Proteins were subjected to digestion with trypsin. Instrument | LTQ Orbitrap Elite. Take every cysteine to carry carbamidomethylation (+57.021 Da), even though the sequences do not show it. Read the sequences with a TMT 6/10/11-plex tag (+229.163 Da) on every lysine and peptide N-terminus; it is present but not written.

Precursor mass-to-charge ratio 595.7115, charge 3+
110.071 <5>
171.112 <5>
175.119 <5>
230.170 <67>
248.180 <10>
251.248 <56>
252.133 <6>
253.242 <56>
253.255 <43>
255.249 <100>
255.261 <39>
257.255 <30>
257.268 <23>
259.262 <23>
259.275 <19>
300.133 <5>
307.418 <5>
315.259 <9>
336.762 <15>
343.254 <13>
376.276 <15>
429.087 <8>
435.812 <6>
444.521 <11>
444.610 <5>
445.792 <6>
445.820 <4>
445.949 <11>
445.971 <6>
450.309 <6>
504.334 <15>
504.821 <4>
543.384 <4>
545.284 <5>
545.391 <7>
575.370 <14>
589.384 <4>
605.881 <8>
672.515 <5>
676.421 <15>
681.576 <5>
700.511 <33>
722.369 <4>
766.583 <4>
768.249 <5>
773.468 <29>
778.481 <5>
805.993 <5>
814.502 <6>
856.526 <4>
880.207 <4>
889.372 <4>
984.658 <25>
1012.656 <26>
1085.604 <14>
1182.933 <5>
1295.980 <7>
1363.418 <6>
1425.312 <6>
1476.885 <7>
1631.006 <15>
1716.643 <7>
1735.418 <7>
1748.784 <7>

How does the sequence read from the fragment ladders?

The precursor ion (m/z 595.7115, charge 3+) has a neutral mass of 1784.113 Da.

y series, C-terminal end first, starting from the mass of water plus a proton (19.018):
y1 376.276: +357.258 = K(+229.16)
y2 504.334: +128.058 = Q
y3 575.370: +71.036 = A
y4 676.421: +101.051 = T
y5 773.468: +97.047 = P
From the final y ion to the whole peptide (MH+): 1011.65 = a gap that this step does not resolve

b ladder (N-terminus first), start = proton (1.007):
b1 343.254: +342.247 = L/I with the terminal +229.16
b2 700.511: +357.257 = K(+229.16)
b 1012.656: +312.145 = a gap that this step does not resolve

Putting the steps together: LK[gap 312.145]PTAQK. This is not a full sequence. L is written for L/I.

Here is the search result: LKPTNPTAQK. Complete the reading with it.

PTN accounts for the 312.145 gap (calc. 312.143).
Calculated mass 1784.113 Da; observed 1784.113 Da.

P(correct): 0.99
Assigned peaks:
mz,ion
230.170,intact tag
315.259,a1
343.254,b1
376.276,y1
504.334,y2
575.370,y3
605.881,b7^2
672.515,a2
676.421,y4
700.511,b2
773.468,y5
984.658,a5
1012.656,b5